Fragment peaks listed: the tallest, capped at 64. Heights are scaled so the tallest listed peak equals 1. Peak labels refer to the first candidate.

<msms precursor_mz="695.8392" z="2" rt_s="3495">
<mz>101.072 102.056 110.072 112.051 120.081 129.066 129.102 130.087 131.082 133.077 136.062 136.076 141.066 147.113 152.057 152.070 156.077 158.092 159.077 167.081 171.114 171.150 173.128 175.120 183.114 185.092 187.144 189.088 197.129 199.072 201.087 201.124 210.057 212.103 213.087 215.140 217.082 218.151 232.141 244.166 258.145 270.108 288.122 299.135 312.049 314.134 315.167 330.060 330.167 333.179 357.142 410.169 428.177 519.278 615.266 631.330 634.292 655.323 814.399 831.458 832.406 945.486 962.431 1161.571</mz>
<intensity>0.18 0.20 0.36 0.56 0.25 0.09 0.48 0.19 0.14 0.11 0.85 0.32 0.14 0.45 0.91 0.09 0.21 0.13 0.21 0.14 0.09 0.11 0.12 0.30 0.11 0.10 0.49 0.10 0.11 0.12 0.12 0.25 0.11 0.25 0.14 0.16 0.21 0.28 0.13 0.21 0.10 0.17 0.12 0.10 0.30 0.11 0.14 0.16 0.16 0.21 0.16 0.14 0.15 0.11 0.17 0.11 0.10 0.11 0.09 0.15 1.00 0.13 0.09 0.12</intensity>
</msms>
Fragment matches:
y1 +K: 147.113
y2 +A: 218.151
y3 +D: 333.179
y5 +SV: 519.278
y8 +PTD: 832.406
y9 +L: 945.486
y11 +SE: 1161.571
b2 +AS: 159.077
y1-H2O: 129.102
y1-NH3: 130.087
y2-NH3: 201.124
y3-H2O: 315.167
y8-H2O: 814.399
b2-H2O: 141.066
b3-H2O: 212.103
b4-H2O: 299.135
b5-H2O: 428.177
a2: 131.082
ASE-H2O internal: 270.108
ASE internal: 288.122
PTD internal: 314.134
SEL internal: 330.167
PTDSVD internal: 615.266
immonium E: 102.056
Call: ASASELPTDSVDAK
Estimated confidence: 0.99
Modifications: none | Chemical formula: C57H95N15O25 | Error: +1.1 ppm | Intensity explained: 39% | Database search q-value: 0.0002 | Source protein: Poly(A) RNA polymerase gld-2 (gld-2, O17087) | Protein positions: 306-319 | Organism: Caenorhabditis elegans | Precursor neutral mass: 1389.664 Da | Stretches of unproven order: A1-S2, S4-E5, P7-D9, S10-V11

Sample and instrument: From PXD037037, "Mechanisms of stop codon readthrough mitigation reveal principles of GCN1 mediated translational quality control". Species listed for the study: Caenorhabditis elegans and Homo sapiens. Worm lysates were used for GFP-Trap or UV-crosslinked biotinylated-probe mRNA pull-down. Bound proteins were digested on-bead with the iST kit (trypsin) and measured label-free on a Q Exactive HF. Cleaved with trypsin. Peptides were fragmented with HCD and the spectra were recorded on Q Exactive HF.